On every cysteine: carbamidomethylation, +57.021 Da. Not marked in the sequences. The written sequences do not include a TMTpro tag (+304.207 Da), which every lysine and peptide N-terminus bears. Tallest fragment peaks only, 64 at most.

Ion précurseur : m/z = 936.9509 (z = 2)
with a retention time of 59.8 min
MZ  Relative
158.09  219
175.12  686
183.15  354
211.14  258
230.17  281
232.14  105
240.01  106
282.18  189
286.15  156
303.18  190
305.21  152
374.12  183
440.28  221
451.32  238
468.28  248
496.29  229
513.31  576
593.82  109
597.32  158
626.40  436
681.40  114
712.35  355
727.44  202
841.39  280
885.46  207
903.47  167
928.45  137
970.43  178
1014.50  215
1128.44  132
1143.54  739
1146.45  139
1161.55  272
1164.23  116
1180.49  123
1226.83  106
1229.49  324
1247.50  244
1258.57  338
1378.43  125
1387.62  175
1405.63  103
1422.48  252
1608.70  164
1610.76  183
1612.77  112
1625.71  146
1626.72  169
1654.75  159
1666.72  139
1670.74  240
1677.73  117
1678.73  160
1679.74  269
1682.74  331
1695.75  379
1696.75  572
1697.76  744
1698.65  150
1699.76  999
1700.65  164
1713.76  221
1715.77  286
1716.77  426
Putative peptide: no confident match

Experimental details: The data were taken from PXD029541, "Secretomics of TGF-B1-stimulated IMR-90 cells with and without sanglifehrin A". Sample: Homo sapiens. Sample conditions: strain: IMR-90; material: lung fibroblast culture supernatant (secretome); method: TMT multiplexed, Orbitrap Fusion Lumos; extract: tryptic peptides. Enzyme: trypsin.